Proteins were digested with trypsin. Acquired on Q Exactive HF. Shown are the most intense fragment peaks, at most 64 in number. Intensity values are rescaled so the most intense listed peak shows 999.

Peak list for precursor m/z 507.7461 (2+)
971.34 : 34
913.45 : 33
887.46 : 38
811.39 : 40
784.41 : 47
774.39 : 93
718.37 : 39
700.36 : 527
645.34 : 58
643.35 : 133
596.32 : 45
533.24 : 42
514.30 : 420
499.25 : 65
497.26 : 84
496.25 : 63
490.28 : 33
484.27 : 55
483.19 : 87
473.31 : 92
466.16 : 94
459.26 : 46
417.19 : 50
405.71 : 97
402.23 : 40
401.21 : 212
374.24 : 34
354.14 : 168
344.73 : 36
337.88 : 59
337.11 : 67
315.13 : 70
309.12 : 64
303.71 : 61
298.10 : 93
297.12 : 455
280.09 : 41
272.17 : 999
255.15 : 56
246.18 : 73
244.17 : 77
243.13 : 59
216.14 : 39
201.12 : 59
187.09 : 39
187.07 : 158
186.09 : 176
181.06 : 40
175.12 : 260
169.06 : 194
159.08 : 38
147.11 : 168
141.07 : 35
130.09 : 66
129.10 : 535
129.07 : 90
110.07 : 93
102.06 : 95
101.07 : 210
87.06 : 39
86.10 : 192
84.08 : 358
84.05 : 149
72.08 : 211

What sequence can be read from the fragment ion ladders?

From precursor m/z 507.7461 and charge 2+, the neutral mass comes to 1013.478 Da.

The y series is read from the C-terminus and starts from water plus a proton (19.018):
y1 175.12: +156.10 = R
y2 272.17: +97.05 = P
y3 401.21: +129.04 = E
y4 514.30: +113.09 = L/I
y5 643.35: +129.05 = E
y6 700.36: +57.01 = G
From the end of the y ladder to the whole peptide (MH+): 314.12 = maybe Q + W; order not shown

b ions: N-terminus first, starting mass one proton (1.007):
b2 186.09: +185.08 = maybe A + N, or G + Q; order not shown
b3 315.13: +129.04 = E

Reading, N- to C-terminus: (185.08 Da)EGELEPR (unresolved stretches are given as masses). L = Leu or Ile.

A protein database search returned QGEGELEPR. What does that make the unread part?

QG weighs 185.080, for the gap of 185.08.
The whole peptide comes to 1013.478 Da, against 1013.478 measured.

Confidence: 99%
Assigned peaks: 272.17 = y2 | 700.36 = y6 | 297.12 = b3-H2O | 514.30 = y4 | 175.12 = y1 | 401.21 = y3 | 101.07 = a1 | 169.06 = b2-NH3 | 86.10 = Imm-L/I | 186.09 = b2 | 354.14 = b4-H2O | 187.07 = internal GE | 84.05 = Imm-E-H2O | 643.35 = y5 | 102.06 = Imm-E | 298.10 = b3-NH3 | 483.19 = b5-H2O | 315.13 = b3 | 243.13 = internal EL | 255.15 = y2-NH3 | 811.39 = y7-H2O | 187.09 = b2 isotope | 159.08 = internal GE-CO